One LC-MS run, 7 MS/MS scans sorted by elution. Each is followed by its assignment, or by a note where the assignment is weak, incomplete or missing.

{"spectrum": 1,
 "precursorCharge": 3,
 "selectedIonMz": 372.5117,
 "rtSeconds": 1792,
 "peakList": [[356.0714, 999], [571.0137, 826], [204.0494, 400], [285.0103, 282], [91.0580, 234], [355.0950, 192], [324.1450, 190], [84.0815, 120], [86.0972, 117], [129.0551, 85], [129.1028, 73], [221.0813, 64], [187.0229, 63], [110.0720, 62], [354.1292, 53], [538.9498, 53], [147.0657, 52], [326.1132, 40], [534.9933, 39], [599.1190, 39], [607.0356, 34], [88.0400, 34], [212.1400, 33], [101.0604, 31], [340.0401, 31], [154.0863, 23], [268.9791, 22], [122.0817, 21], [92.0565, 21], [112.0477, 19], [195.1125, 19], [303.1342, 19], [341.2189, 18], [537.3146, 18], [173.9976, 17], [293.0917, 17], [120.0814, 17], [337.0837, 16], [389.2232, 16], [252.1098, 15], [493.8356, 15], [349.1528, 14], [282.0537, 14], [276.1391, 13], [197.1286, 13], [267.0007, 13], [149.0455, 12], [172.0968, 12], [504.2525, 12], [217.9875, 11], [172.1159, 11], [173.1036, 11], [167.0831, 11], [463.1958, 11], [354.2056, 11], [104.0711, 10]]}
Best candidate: KM[+15.9949]LDDNNHL (prob. 60%)
Measured neutral mass: 1114.513 Da
Peak assignments: {"imm K-NH3": 84.08, "imm L/I": 86.10, "imm D": 88.04, "imm H": 110.07, "b3++": 195.11, "b2-CH4SO": 212.14, "b2": 276.14, "b3": 389.22, "b4": 504.25}

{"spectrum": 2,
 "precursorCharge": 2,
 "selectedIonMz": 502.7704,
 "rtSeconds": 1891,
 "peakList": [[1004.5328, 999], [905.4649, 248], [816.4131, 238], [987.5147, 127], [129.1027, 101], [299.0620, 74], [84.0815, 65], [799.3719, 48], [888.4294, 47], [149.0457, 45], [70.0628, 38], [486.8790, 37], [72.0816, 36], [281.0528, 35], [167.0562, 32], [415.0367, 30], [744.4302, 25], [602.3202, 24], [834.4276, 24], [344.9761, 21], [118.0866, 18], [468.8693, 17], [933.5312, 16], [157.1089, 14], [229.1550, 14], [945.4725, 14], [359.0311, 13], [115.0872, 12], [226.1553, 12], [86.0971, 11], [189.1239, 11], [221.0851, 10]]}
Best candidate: RMSARVDAV (prob. 40%) or RMASRVDAV (prob. 25%)
Another sequence also explains some of the peaks.
Measured neutral mass: 1003.526 Da
Peak assignments, assuming the first: {"imm V": 72.08, "y1": 118.09, "y2": 189.12, "b5": 602.32, "b7": 816.41, "prec": 1004.53}

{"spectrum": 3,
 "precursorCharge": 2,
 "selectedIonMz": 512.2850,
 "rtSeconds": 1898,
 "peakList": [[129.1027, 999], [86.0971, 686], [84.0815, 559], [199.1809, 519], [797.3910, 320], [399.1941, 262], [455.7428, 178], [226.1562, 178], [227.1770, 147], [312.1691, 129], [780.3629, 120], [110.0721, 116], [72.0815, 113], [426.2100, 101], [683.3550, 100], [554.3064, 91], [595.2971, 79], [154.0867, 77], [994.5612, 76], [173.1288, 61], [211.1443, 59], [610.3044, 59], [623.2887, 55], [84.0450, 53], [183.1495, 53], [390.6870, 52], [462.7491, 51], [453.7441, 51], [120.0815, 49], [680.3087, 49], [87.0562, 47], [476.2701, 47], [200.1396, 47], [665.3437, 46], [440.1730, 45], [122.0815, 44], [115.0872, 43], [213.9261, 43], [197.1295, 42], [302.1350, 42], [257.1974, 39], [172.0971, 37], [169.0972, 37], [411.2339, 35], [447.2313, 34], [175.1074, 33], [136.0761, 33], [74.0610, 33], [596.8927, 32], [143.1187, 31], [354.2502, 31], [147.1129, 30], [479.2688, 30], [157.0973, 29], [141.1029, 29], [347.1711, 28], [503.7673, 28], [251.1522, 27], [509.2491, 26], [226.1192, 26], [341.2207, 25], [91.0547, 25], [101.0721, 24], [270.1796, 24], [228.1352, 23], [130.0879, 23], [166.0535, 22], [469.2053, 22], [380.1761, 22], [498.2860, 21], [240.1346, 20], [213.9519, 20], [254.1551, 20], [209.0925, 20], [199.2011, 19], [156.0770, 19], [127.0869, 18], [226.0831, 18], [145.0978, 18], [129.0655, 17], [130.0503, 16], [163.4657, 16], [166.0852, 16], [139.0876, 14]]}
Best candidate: LLNEKNHGV (prob. 99%)
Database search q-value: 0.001
Measured neutral mass: 1022.555 Da
Peak assignments: {"imm V": 72.08, "imm E-H2O": 84.05, "imm K-NH3": 84.08, "imm L/I": 86.10, "imm N": 87.06, "imm H": 110.07, "y2-H2O": 157.10, "y2": 175.11, "a2": 199.18, "LN-CO internal": 200.14, "b2": 227.18, "LN internal": 228.14, "y3": 312.17, "b3": 341.22, "y7-NH3++": 390.69, "y7++": 399.19, "y4": 426.21, "y8-NH3++": 447.23, "b8++": 453.74, "y8++": 455.74, "prec-NH3++": 503.77, "EKNH internal": 509.25, "y5": 554.31, "y6-H2O": 665.34, "y6": 683.36, "y7-NH3": 780.36, "y7": 797.39}

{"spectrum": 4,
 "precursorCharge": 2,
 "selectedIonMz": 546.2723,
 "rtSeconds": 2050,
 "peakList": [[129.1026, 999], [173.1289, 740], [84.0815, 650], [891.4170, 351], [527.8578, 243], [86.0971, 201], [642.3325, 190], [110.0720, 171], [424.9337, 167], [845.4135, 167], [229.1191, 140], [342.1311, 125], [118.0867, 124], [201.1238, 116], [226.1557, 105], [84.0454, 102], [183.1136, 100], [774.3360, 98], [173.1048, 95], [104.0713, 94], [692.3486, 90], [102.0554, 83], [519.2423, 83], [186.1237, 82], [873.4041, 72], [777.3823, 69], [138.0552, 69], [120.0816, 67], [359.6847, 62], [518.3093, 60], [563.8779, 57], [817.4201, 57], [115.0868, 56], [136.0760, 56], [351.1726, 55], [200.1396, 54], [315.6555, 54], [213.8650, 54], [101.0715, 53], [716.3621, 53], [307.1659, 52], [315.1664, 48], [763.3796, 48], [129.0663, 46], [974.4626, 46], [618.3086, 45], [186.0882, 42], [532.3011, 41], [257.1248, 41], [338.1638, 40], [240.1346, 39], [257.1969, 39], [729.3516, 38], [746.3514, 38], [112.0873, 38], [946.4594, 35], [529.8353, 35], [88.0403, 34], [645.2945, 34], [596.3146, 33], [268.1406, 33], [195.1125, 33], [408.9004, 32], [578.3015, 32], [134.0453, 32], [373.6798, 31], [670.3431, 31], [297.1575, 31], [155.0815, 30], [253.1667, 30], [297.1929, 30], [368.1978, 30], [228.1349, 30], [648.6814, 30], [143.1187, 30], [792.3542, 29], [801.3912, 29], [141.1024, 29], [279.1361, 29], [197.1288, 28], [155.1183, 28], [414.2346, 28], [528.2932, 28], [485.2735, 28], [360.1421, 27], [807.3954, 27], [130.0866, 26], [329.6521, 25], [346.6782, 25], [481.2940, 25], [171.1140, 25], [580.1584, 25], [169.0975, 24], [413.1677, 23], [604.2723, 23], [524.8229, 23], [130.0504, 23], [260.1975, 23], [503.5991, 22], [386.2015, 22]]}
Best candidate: SLNGRSTEEV (prob. 99%)
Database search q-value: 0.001
Measured neutral mass: 1090.530 Da
Peak assignments: {"imm E-H2O": 84.05, "imm L/I": 86.10, "imm E": 102.06, "imm R-NH3": 112.09, "y1": 118.09, "a2": 173.13, "b2-H2O": 183.11, "b2": 201.12, "y2-H2O": 229.12, "b3-H2O": 297.16, "b3": 315.17, "TEE-H2O internal": 342.13, "TEE internal": 360.14, "b5": 528.29, "b7": 716.36, "y7": 777.38, "a8": 817.42, "b8": 845.41, "y8-H2O": 873.40, "y8": 891.42, "a9": 946.46, "b9": 974.46}

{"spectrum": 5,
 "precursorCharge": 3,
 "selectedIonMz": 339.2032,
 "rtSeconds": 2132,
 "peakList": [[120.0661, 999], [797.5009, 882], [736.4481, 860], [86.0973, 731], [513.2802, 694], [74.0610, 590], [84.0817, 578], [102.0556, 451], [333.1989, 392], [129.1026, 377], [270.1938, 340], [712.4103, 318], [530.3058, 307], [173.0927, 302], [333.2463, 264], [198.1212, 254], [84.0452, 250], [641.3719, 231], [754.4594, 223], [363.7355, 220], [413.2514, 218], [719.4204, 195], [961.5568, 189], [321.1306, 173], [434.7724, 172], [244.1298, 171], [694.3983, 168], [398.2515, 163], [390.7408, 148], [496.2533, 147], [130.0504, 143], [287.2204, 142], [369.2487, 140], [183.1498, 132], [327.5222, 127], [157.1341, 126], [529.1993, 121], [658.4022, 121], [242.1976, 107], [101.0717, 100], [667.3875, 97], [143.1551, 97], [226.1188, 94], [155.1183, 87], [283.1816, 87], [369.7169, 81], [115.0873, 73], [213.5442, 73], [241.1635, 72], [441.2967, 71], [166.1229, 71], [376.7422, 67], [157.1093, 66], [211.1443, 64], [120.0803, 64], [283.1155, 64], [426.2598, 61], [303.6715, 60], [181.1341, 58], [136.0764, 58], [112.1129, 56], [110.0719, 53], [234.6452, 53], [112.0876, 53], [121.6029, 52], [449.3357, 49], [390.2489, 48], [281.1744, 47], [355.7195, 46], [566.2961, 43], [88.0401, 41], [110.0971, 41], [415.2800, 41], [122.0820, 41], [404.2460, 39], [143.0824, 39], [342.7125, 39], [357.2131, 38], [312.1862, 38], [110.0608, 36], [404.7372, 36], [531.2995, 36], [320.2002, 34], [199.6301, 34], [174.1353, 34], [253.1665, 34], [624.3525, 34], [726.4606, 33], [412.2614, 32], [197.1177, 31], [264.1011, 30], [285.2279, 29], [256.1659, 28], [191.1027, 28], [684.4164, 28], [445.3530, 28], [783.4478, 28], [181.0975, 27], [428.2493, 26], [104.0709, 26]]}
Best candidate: RLQDKLAAT (prob. 99%)
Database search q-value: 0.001
Measured neutral mass: 1014.588 Da
Peak assignments: {"imm T": 74.06, "imm Q-NH3": 84.05, "imm K-NH3": 84.08, "imm L/I": 86.10, "imm D": 88.04, "imm Q": 101.07, "y1-H2O": 102.06, "imm R-NH3": 112.09, "AA-CO internal": 115.09, "y1": 120.07, "AA internal": 143.08, "y2-H2O": 173.09, "y2": 191.10, "b3++": 199.63, "a2": 242.20, "y3-H2O": 244.13, "b2-NH3": 253.17, "LAA internal": 256.17, "b2": 270.19, "b5-H2O++": 312.19, "prec-H2O+++": 333.20, "y4-H2O": 357.21, "b3": 398.25, "b7-H2O++": 404.25, "b7-NH3++": 404.74, "b7++": 413.25, "DKLA internal": 428.25, "b4-NH3": 496.25, "b4": 513.28, "b5-NH3": 624.35, "b5": 641.37, "a6": 726.46, "b6-H2O": 736.45, "b6": 754.46}

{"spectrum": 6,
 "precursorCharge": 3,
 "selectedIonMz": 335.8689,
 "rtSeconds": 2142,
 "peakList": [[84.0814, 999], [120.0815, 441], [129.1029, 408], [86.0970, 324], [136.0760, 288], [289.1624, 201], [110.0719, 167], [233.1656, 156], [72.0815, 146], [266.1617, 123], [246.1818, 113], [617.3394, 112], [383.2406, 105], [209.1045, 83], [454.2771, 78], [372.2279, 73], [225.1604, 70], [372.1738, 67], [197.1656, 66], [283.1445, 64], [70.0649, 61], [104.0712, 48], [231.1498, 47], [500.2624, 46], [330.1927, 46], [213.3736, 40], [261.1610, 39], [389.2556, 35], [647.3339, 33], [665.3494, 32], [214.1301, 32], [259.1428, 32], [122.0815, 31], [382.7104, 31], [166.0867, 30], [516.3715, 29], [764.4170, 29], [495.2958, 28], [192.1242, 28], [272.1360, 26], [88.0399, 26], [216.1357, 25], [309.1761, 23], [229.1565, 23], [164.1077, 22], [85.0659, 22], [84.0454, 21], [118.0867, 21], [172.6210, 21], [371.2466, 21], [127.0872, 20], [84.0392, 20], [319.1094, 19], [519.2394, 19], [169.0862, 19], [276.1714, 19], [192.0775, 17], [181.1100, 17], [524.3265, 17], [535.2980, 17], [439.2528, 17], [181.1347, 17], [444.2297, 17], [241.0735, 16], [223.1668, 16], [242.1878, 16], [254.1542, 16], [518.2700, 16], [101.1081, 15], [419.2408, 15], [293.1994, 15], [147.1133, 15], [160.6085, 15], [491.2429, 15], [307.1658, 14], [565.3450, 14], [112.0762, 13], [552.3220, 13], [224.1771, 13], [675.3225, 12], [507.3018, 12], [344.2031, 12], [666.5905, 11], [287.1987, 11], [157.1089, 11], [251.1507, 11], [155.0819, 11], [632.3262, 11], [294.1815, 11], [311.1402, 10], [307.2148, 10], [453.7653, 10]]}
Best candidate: KLFYAHKV (prob. 99%)
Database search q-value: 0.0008
Measured neutral mass: 1004.585 Da
Peak assignments: {"imm V": 72.08, "imm K-NH3": 84.08, "imm L/I": 86.10, "a1": 101.11, "imm H": 110.07, "y1": 118.09, "imm F": 120.08, "imm Y": 136.08, "AH-CO internal": 181.11, "y3++": 192.12, "AH internal": 209.10, "b2-H2O": 224.18, "b2-NH3": 225.16, "y2-NH3": 229.16, "LF-CO internal": 233.17, "b2": 242.19, "y2": 246.18, "LF internal": 261.16, "HK internal": 266.16, "FY-CO internal": 283.14, "y5++": 309.18, "FY internal": 311.14, "prec-NH3+++": 330.19, "b3-H2O": 371.25, "b3-NH3": 372.23, "y6++": 382.71, "y3": 383.24, "b3": 389.26, "y7++": 439.25, "y4": 454.28, "YAHK internal": 500.26, "FYAH internal": 519.24, "a4": 524.33, "b4-NH3": 535.30, "b4": 552.32, "y5": 617.34, "y6": 764.42}

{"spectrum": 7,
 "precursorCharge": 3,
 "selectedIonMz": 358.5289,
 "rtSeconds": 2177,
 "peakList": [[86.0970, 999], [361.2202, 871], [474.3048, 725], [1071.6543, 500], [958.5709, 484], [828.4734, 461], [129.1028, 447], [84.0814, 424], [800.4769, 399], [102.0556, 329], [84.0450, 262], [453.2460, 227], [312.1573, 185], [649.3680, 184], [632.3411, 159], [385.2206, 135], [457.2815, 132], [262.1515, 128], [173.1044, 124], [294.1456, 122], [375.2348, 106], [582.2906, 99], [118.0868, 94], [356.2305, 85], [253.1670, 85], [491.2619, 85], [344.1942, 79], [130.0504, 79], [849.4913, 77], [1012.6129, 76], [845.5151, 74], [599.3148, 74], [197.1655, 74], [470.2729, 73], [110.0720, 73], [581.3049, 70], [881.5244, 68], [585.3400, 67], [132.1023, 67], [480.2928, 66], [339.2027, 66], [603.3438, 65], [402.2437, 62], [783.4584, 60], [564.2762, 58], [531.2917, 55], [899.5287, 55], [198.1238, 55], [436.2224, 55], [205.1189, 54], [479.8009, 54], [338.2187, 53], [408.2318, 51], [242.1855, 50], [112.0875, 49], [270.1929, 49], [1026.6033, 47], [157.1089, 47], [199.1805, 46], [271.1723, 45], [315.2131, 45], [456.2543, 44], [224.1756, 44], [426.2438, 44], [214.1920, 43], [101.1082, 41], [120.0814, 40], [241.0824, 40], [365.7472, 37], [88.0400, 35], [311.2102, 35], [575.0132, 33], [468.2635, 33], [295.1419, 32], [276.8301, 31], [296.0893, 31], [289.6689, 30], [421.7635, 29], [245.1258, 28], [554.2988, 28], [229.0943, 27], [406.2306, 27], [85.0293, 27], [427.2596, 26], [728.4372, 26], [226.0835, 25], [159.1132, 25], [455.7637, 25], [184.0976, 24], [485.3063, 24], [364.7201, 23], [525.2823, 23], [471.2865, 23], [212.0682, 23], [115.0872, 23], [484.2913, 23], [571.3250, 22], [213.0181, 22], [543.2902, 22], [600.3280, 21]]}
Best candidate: RLDASENRL (prob. 90%)
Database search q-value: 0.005
Measured neutral mass: 1072.565 Da
Peak assignments: {"imm E-H2O": 84.05, "imm L/I": 86.10, "imm D": 88.04, "imm E": 102.06, "imm R-NH3": 112.09, "y1": 132.10, "b2-NH3": 253.17, "b2": 270.19, "b3": 385.22, "y3": 402.24, "b4": 456.25, "b5-H2O": 525.28, "y4": 531.29, "b5": 543.29}

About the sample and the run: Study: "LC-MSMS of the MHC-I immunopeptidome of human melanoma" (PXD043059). Organism(s): Homo sapiens. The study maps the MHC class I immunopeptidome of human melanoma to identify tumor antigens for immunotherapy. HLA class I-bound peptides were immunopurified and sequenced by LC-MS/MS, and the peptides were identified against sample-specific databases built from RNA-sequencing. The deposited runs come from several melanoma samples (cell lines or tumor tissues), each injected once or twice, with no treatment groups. Protease: none. Acquisition was done on orbitrap.